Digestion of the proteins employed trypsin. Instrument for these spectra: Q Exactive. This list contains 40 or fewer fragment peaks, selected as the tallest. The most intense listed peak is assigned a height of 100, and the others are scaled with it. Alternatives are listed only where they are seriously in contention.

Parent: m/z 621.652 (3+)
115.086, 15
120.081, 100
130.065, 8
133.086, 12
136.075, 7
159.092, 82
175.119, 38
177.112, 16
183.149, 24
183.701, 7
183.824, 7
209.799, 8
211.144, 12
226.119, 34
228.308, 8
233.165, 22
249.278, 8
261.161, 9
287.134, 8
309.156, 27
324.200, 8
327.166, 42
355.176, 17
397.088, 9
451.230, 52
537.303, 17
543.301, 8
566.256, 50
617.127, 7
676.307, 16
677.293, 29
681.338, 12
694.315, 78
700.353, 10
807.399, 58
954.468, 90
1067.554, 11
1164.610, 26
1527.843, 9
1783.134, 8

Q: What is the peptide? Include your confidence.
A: VSWPQTPIFIQDFER (very high)

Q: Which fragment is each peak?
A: 120.081: F immonium, 159.092: W immonium, 175.119: y1, 183.149: int(PI-CO), 211.144: int(PI), 226.119: y3 2+, 233.165: int(IF-CO), 261.161: int(IF), 287.134: y2-NH3, 309.156: int(PQT-H2O), 327.166: int(PQT), 355.176: b3-H2O, 451.230: y3, 537.303: int(PQTPI), 566.256: y4, 676.307: y5-H2O, 677.293: y5-NH3, 681.338: b6-H2O, 694.315: y5, 807.399: y6, 954.468: y7, 1067.554: y8, 1164.610: y9